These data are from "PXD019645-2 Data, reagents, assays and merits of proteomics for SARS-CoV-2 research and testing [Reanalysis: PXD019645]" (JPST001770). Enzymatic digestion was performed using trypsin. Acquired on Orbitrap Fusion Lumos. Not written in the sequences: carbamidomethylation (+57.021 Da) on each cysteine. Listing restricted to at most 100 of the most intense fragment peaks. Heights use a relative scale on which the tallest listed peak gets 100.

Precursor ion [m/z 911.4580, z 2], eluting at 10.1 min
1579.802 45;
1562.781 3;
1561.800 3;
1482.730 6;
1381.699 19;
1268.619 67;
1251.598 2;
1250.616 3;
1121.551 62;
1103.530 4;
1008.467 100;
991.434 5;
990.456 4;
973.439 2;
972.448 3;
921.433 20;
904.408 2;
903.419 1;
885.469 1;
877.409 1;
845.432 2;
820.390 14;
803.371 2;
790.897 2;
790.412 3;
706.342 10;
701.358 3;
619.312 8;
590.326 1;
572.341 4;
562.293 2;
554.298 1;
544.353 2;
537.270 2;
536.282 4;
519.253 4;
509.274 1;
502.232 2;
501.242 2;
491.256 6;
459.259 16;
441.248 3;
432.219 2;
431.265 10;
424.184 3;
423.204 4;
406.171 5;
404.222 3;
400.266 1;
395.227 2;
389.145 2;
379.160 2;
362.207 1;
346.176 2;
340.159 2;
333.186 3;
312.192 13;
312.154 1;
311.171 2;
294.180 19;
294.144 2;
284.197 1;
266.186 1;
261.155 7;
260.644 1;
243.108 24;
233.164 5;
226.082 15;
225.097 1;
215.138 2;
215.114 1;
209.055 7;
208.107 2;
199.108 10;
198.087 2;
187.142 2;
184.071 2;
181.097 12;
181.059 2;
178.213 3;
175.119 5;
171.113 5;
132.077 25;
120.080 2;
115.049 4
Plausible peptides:
- NQPTLFISTNSGASAASR (confidence 99%)
Elemental formula: C76H124N24O28
Explained intensity: 81%
Peak labels: 120.08 = immonium F; 171.11 = internal PT-CO; 175.12 = y1; 181.10 = internal PT-H2O; 187.14 = internal TL-CO; 199.11 = internal PT; 215.11 = a2; 215.14 = internal TL; 225.10 = b2-H2O; 226.08 = b2-NH3; 243.11 = b2; 294.18 = internal PTL-H2O; 312.19 = internal PTL; 333.19 = y3; 340.16 = b3; 362.21 = internal TLF; 404.22 = y4; 424.18 = b4-NH3; 459.26 = internal PTLF; 491.26 = y5; 536.28 = b5-H2O; 537.27 = b5-NH3; 554.30 = b5; 562.29 = y6; 572.34 = internal PTLFI; 619.31 = y7; 701.36 = b6; 706.34 = y8; 790.41 = y16++; 803.37 = y9-NH3; 820.39 = y9; 845.43 = y17-H2O++; 903.42 = y10-H2O; 904.41 = y10-NH3; 921.43 = y10; 990.46 = y11-H2O; 991.43 = y11-NH3; 1008.47 = y11; 1103.53 = y12-H2O; 1121.55 = y12; 1250.62 = y13-H2O; 1251.60 = y13-NH3; 1268.62 = y13; 1381.70 = y14; 1561.80 = y16-H2O; 1562.78 = y16-NH3; 1579.80 = y16